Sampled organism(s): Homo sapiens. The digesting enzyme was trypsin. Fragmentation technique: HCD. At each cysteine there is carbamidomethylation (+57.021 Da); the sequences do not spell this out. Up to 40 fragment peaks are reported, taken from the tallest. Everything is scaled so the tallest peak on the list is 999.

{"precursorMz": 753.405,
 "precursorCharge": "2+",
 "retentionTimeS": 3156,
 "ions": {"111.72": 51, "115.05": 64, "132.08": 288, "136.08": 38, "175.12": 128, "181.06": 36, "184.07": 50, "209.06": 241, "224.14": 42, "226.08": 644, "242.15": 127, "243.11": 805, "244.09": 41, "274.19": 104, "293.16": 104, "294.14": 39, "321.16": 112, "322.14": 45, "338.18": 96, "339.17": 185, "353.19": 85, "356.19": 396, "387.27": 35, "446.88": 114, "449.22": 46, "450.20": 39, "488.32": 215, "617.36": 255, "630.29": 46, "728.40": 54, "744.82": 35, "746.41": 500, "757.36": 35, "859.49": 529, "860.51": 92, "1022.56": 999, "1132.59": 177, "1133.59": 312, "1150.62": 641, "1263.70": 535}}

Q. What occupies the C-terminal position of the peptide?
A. R = arginine.

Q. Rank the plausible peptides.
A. NQLQYLEETLVR
Match probability: 0.99

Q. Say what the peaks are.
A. immonium Y 136.08, y1 175.12, b2-17 226.08, int QL 242.15, b2 243.11, y2 274.19, b3-18 338.18, b3-17 339.17, b3 356.19, y3 387.27, y4 488.32, y5 617.36, b5-17 630.29, y6-18 728.40, y6 746.41, y7 859.49, y8 1022.56, y9-18 1132.59, y9-17 1133.59, y9 1150.62, y10 1263.70